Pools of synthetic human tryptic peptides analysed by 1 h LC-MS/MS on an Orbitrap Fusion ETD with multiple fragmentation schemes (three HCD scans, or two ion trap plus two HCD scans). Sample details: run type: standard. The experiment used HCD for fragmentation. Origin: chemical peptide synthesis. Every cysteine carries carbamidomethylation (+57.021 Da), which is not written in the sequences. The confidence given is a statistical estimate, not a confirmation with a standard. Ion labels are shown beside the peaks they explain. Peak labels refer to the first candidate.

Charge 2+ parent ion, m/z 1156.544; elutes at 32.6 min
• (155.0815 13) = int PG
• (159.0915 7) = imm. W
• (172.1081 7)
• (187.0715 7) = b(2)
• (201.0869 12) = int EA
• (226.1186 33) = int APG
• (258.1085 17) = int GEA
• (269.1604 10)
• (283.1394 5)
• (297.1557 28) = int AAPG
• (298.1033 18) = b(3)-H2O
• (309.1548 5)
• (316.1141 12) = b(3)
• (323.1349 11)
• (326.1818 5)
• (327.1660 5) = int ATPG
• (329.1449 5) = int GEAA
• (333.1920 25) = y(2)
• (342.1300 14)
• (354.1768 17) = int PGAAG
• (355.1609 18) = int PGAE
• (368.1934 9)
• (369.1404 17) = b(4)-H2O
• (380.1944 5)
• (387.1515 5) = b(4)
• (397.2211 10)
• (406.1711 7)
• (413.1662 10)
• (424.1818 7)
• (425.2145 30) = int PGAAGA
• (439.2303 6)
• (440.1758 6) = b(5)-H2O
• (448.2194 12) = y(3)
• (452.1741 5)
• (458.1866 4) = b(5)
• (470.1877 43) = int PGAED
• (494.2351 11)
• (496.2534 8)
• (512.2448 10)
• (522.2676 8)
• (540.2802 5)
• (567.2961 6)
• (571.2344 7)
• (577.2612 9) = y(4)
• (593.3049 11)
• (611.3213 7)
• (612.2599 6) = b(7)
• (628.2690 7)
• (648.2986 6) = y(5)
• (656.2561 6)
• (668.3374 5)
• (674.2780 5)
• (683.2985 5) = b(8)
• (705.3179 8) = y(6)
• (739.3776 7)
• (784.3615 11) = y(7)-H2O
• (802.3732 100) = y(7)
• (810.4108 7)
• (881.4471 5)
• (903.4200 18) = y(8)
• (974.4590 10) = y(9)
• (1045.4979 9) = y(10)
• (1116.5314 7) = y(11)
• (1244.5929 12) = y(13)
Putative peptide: EGEAAPGAAGASVGAAAATPGAEDWK
Reliability: almost certain
Mods: none | Calculated monoisotopic mass: 2311.0717 Da | Share of listed intensity explained: 70% | Bonds covered: 17 of 25 | Observed mass: 2311.073 Da | Stretches of unproven order: E1-G2, P6-G7, A9-V13, G14-A15, W25-K26